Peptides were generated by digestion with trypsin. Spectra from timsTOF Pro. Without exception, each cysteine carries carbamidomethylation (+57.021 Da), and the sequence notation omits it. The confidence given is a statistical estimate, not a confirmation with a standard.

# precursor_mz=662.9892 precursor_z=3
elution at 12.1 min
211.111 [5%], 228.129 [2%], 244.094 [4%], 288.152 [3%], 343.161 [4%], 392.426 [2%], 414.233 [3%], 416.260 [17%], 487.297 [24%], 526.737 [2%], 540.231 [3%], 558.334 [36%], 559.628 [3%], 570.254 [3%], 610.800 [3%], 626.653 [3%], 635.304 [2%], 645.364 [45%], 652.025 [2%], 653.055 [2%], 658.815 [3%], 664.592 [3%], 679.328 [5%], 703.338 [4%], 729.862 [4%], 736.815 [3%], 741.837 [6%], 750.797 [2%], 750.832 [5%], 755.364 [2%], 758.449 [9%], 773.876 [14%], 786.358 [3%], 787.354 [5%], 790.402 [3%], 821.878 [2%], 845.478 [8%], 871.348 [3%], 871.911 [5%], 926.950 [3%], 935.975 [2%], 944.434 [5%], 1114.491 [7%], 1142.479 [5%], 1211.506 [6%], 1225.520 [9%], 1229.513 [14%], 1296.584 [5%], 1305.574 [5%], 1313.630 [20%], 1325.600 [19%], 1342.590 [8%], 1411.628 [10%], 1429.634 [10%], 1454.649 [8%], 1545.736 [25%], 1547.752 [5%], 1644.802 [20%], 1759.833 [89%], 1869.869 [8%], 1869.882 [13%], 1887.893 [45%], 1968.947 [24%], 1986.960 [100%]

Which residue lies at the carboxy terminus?
Arginine (R)

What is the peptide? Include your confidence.
VQDVSTHGTGCSLSAAVAAR
Assignment confidence: high

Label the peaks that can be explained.
228.129 -> b2; 244.094 -> internal QD; 288.152 -> internal VST; 343.161 -> b3; 414.233 -> y9-18^2; 416.260 -> y4; 487.297 -> y5; 558.334 -> y6; 610.800 -> y13^2; 645.364 -> y7; 679.328 -> y14^2; 729.862 -> y15^2; 741.837 -> b15-18^2; 750.832 -> b15^2; 758.449 -> y8; 786.358 -> b16^2; 845.478 -> y9; 871.911 -> y18-17^2; 944.434 -> y19^2; 1114.491 -> a11; 1142.479 -> b11; 1211.506 -> b12-18; 1229.513 -> b12; 1342.590 -> b13; 1411.628 -> b14-18; 1429.634 -> b14; 1545.736 -> y16; 1644.802 -> y17; 1759.833 -> y18; 1869.882 -> y19-18; 1887.893 -> y19; 1986.960 -> p

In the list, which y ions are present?
y4, y5, y6, y7, y8, y9, y13, y14, y15, y16, y17, y18 and y19.